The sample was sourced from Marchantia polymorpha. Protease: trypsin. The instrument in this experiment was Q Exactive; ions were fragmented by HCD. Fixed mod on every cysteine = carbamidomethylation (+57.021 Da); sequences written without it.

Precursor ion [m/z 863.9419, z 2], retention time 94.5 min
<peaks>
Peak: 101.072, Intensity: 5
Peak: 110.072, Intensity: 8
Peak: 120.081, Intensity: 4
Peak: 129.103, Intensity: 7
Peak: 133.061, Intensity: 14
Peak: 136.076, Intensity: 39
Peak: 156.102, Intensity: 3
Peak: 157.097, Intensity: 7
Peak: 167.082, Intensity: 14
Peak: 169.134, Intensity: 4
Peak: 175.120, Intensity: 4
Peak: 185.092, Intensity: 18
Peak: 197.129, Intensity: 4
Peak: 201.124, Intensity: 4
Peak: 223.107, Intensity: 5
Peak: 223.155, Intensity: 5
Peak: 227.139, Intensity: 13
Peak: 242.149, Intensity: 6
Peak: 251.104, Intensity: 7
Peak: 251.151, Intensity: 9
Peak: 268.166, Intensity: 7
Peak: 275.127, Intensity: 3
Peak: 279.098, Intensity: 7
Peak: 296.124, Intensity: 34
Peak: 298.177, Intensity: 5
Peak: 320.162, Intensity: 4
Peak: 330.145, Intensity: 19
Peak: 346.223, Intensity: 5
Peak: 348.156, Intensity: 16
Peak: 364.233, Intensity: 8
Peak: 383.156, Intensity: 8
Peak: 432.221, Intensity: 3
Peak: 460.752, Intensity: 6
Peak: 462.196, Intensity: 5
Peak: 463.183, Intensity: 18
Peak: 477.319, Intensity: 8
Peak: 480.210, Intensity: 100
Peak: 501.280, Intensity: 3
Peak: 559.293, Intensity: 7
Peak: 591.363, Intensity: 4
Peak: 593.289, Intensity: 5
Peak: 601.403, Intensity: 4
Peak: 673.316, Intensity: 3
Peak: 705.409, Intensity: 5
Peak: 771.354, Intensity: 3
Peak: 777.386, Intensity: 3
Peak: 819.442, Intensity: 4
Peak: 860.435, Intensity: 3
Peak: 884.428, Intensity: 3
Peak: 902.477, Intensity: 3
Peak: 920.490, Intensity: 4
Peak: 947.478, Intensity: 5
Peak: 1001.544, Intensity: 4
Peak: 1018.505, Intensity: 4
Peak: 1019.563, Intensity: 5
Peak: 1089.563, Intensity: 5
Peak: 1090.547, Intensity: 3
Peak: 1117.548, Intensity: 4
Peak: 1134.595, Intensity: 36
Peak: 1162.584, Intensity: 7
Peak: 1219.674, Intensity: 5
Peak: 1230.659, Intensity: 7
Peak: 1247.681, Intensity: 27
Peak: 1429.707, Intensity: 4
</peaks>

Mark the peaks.
133.061: y1 +N, 296.124: y2 +Y, 383.156: y3 +S, 480.210: y4 +P, 593.289: y5 +I, 251.151: b2 +HI, 364.233: b3 +L, 477.319: b4 +I, 591.363: b5 +N, 705.409: b6 +N, 819.442: b7 +N, 920.490: b8 +T, 460.752: b8²⁺, 1019.563: b9 +V, 1134.595: b10 +D, 1247.681: b11 +I, 279.098: y2-NH3, 462.196: y4-H2O, 463.183: y4-NH3, 346.223: b3-H2O, 902.477: b8-H2O, 1001.544: b9-H2O, 501.280: b9-H2O²⁺, 559.293: b10-NH3²⁺, 1230.659: b11-NH3, 223.155: a2, 1219.674: a11, 157.097: internal-PS-CO, 167.082: internal-PS-H2O, 185.092: internal-PS, 201.124: internal-TV, 223.107: internal-SY-CO, 251.104: internal-SY, 298.177: internal-IPS, 330.145: internal-PSY-H2O, 348.156: internal-PSY, 110.072: immonium H, 136.076: immonium Y

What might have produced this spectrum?
  HILINNNTVDIPSYN, probability 0.99

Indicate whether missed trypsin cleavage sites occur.
Count: 0.